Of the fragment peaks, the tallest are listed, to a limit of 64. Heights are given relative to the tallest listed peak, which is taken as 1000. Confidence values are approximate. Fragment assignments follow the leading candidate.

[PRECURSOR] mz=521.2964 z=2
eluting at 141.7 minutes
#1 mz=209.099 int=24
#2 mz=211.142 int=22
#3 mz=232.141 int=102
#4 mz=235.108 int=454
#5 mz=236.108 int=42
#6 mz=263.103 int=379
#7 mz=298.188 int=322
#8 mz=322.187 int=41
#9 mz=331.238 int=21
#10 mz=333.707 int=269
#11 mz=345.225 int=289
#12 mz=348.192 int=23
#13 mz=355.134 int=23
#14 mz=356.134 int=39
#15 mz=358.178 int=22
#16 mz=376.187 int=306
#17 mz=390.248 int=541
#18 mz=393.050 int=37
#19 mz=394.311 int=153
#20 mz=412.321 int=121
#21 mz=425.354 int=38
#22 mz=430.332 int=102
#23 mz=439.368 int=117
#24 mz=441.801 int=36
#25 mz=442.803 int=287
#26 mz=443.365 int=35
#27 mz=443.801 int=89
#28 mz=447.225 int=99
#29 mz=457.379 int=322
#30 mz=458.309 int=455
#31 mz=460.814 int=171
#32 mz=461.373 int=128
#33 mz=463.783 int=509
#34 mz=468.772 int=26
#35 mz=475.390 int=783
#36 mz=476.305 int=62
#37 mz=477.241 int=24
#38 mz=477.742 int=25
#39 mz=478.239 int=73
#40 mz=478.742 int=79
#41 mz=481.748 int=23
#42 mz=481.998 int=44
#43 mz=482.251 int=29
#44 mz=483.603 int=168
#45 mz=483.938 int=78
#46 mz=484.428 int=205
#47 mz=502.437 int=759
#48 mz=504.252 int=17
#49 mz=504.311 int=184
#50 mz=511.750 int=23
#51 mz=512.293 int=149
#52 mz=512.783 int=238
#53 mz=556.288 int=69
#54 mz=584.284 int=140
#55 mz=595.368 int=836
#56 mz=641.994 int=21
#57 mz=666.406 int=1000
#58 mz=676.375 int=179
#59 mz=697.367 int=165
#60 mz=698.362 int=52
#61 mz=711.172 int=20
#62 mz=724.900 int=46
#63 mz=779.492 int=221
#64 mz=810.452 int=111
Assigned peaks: 232.141 y2 | 345.225 y3 | 458.309 y4 | 595.368 y5 | 298.188 y5^2+ | 666.406 y6 | 333.707 y6^2+ | 779.492 y7 | 390.248 y7^2+ | 463.783 y8^2+ | 263.103 b2 | 376.187 b3 | 447.225 b4 | 584.284 b5 | 697.367 b6 | 810.452 b7 | 358.178 b3-18 | 235.108 a2 | 348.192 a3 | 556.288 a5 | 512.293 precursor-18^2+ | 512.783 precursor-17^2+ | 322.187 int IAH
Possible identities:
  DFIAHLLGR | almost certain, 99%
Mods: none
Molecular formula: C48H76N14O12
Calculated mass: 1040.5767 Da
Matched intensity: 59%
Bond coverage: 7 of 8
Organism: Homo sapiens
Measured neutral mass: 1040.578 Da
Order taken from the database: G8-R9

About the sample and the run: Sample from Homo sapiens. Conditions of this sample: material: peripheral blood mononuclear cells; clinical group: acute myeloid leukemia; extract: HLA-bound peptides (immunoprecipitation). The peptides were not produced by a protease digestion step. The fragments were produced by CID.